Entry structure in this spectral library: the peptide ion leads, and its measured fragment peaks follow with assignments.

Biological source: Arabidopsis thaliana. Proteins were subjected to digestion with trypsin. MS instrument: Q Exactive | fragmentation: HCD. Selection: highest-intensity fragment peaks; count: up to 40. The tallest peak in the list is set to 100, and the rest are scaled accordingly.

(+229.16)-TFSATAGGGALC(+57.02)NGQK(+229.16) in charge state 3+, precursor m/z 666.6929
133.045, 29 imm. C(cam); 172.075, 10 internal NG; 226.710, 18; 230.174, 51 whole tag; 248.185, 26; 360.207, 23; 369.212, 11; 376.283, 65 y1;
395.725, 40; 404.732, 11; 409.712, 9 y5-NH3 2+; 418.718, 23; 424.236, 13; 433.242, 29; 452.748, 17; 461.754, 26;
478.295, 11 b2; 481.261, 15; 490.265, 18; 504.344, 26 y2; 561.367, 78 y3; 565.328, 19 b3; 618.354, 10 b4-H2O; 636.368, 37 b4;
658.388, 10 y4-NH3; 659.370, 11; 676.396, 100; 719.407, 33 b5-H2O; 737.417, 51 b5; 790.447, 12 b6-H2O; 808.455, 27 b6; 818.421, 9 y5-NH3;
836.430, 78; 865.480, 18 b7; 922.493, 16 b8; 949.516, 14; 979.524, 61 b9; 1022.572, 21 a10; 1050.564, 64 b10; 1175.683, 10
How sure: 0.99

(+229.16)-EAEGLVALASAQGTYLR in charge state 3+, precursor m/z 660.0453
110.073, 32; 120.083, 36; 136.078, 64 imm. Y; 157.137, 17; 159.080, 12; 175.122, 52 y1; 211.148, 11; 226.730, 42;
230.174, 100 whole tag; 248.185, 40; 315.266, 13; 343.262, 21; 376.282, 81; 415.248, 14; 456.350, 13; 559.327, 17;
609.352, 17 y5; 614.384, 24; 616.321, 58 b4; 661.918, 35; 672.433, 21; 685.418, 43; 701.425, 16 y14-H2O 2+; 729.411, 96 b5;
731.429, 18; 737.414, 16 y6; 778.383, 25; 779.405, 12; 809.458, 15; 828.481, 36 b6; 848.482, 21; 895.473, 22 y8;
896.483, 32; 899.516, 42 b7; 901.537, 16; 966.534, 20 y9; 967.524, 26; 977.533, 23; 1164.698, 15; 1167.696, 11
How sure: 0.99

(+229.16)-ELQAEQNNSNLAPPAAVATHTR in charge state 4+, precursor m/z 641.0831
110.071, 36 imm. H; 120.080, 12; 141.101, 23 internal AP-CO; 169.096, 18 internal AP; 175.118, 29 y1; 202.082, 25 internal NS; 226.699, 28; 226.731, 72;
230.170, 62 whole tag; 240.133, 20 internal PAA; 248.179, 40; 266.148, 18 internal APP; 337.187, 23 internal APPA; 343.253, 15; 359.213, 22 b1; 376.274, 19;
462.255, 21 y9 2+; 462.757, 24 y9 2+ isotope; 472.295, 41 b2; 510.781, 99 y10 2+; 514.273, 13 y4; 585.308, 38 y5; 592.352, 20; 600.355, 100 b3;
632.380, 43; 636.335, 12; 671.391, 68 b4; 684.373, 18 y6; 692.374, 12; 755.412, 29 y7; 800.426, 56 b5; 826.447, 27 y8;
921.506, 32; 923.501, 67 y9; 928.494, 16 b6; 1020.548, 80 y10; 1022.554, 16; 1091.608, 14 y11; 1126.592, 18; 1129.598, 14
How sure: 0.99

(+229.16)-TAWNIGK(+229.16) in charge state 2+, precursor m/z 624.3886
110.073, 37; 114.129, 8; 120.083, 19; 136.078, 11; 169.136, 10; 175.122, 19; 188.163, 8; 226.705, 61;
226.738, 44; 230.173, 100 whole tag; 248.184, 52; 313.253, 8; 331.223, 18 b1; 343.258, 9; 376.281, 32 y1; 379.388, 8;
402.261, 24 b2; 433.304, 39 y2; 473.334, 25; 546.389, 9 y3; 588.343, 11 b3; 660.432, 19 y4; 702.388, 32 b4; 735.332, 13;
815.472, 19 b5; 917.548, 11 y6; 1090.646, 31
How sure: 0.99

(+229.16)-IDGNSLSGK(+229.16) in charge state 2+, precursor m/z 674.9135
110.074, 7; 173.154, 9; 175.124, 9; 176.165, 8; 188.166, 6; 226.698, 5; 226.728, 36; 230.177, 100 whole tag;
248.188, 16; 301.251, 6; 315.269, 16 a1; 329.247, 7; 343.264, 13 b1; 376.286, 16 y1; 433.308, 15 y2; 458.294, 35 b2;
520.344, 19 y3; 629.359, 9 b4; 643.391, 13; 665.908, 10 precursor-H2O 2+; 666.413, 16 precursor-H2O 2+ isotope; 688.403, 5 a5; 716.397, 9 b5; 720.468, 7 y5;
829.484, 5 b6; 891.544, 24; 892.530, 12; 916.523, 9 b7; 917.540, 7 b7 isotope; 991.561, 6; 1006.566, 19 y8; 1119.659, 6;
1120.655, 7; 1173.680, 6; 1174.671, 6; 1175.682, 7; 1189.678, 7; 1190.693, 30; 1191.691, 49; 1192.690, 49
How sure: 0.99

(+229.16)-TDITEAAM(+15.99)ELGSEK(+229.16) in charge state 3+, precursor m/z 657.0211
110.072, 43; 120.082, 55; 136.077, 76; 152.109, 35; 226.704, 34; 226.735, 39; 230.173, 78 whole tag; 248.185, 22;
277.090, 17; 301.248, 26; 329.243, 60; 376.281, 50 y1; 386.213, 26; 395.220, 22; 430.739, 30; 439.740, 22;
441.326, 17; 442.328, 40; 473.335, 19; 505.327, 17 y2; 511.352, 21; 528.360, 28; 529.362, 91; 530.287, 42;
559.339, 15 b3; 592.364, 22 y3; 629.413, 41; 630.414, 100; 640.395, 23; 649.379, 86 y4; 660.396, 20 b4; 699.364, 33;
748.405, 20; 762.452, 19 y5; 789.428, 52 b5; 790.442, 18 b5 isotope; 860.465, 40 b6; 931.502, 51 b7; 964.496, 22; 1033.518, 20
How sure: 0.99